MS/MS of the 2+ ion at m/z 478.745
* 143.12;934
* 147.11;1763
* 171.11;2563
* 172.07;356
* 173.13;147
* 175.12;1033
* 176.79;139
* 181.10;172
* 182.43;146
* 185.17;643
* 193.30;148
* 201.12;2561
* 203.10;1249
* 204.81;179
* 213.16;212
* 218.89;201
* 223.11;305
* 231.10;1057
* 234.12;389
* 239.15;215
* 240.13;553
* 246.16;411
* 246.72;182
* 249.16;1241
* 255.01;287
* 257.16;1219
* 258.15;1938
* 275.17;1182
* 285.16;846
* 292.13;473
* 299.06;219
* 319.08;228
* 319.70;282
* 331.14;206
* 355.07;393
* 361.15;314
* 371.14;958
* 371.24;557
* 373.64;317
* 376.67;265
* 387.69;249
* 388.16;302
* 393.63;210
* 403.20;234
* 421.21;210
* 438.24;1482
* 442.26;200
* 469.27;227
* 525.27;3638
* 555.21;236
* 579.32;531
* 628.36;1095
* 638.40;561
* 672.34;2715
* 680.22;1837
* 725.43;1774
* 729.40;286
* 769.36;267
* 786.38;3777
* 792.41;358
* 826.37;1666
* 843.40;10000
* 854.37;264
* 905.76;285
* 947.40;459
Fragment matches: 147.11 [y1 +K]; 275.17 [y2 +Q]; 438.24 [y3 +Y]; 525.27 [y4 +S]; 672.34 [y5 +F]; 786.38 [y6 +N]; 843.40 [y7 +G]; 171.11 [b2 +LG]; 285.16 [b3 +N]; 258.15 [y2-NH3]; 421.21 [y3-NH3]; 826.37 [y7-NH3]; 143.12 [a2]; 257.16 [a3]; 172.07 [GN internal]; 292.13 [YQ internal]
Ranking:
#1 LGNFSYQK (prob. 0.99)
Mods: none; Elemental formula: C44H65N11O13; Calculated monoisotopic mass: 955.4763 Da; Explained intensity: 59%; Cleavages seen: 7 of 7; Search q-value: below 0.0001; Organism: Mus musculus; Residues whose order the peaks leave open: none

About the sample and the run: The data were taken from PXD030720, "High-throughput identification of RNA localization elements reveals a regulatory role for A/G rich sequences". The sample was taken from Mus musculus. Sample details: material: RNA pull-down eluate from differentiated neuronal cell lysate; extract: desthiobiotinylated RNA affinity purification. Digest: trypsin. Instrument used: Q Exactive HF. Fragment m/z values are singly charged equivalents where a charge could be assigned, and as recorded otherwise.